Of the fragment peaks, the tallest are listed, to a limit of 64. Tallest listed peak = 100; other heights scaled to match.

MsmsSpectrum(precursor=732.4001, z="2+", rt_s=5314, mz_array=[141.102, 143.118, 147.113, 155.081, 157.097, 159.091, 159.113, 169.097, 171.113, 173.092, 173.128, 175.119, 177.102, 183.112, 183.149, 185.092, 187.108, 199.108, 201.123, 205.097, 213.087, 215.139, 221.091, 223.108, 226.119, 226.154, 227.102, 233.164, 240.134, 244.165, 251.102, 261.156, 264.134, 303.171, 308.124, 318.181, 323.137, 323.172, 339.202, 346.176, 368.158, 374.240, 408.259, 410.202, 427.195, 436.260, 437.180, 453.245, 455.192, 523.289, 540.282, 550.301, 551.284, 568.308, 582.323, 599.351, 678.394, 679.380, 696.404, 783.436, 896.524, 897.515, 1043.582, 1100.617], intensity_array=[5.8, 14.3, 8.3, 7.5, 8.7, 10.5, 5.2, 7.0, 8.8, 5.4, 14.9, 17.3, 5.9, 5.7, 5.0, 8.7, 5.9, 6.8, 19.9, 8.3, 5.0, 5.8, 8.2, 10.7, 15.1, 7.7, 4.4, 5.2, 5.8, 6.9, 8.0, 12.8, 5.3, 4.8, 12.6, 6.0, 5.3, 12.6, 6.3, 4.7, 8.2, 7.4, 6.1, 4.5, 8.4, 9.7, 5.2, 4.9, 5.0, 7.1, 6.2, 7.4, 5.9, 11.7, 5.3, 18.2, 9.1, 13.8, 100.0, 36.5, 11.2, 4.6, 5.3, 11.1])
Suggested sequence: LSYGFLSPPQLNK (0.99)
PTMs: none; Matched intensity: 64%; Bonds covered: 10 of 12; Protein: Ectonucleotide pyrophosphatase/phosphodiesterase family member 1 (ENPP1, A0A9L0T152); Residues: 772-784; Neutral mass: 1462.786 Da; Stretches of unproven order: L1-S2, P9-Q10
Matched peaks:
- y1, 147.11
- y2, 261.16
- y3, 374.24
- y5, 599.35
- y6, 696.40
- y7, 783.44
- y8, 896.52
- y9, 1043.58
- y10, 1100.62
- b2, 201.12
- y5-NH3, 582.32
- y6-NH3, 679.38
- b2-H2O, 183.11
- b3-H2O, 346.18
- a2, 173.13
- int(SP-CO), 157.10
- int(GF-CO), 177.10
- int(SP), 185.09
- int(GF), 205.10
- int(YG), 221.09
- int(SY-CO), 223.11
- int(PQ), 226.12
- int(SY), 251.10
- int(SYG), 308.12
- int(GFL), 318.18
- int(PPQ), 323.17
- int(PQL), 339.20
- int(YGF), 368.16
- int(SPPQ), 410.20
- int(PQLN), 453.25
- int(SYGF), 455.19
- int(PPQLN), 550.30

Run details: The sample was obtained from Equus caballus. Digestion was done with trypsin. Precursors were fragmented using HCD.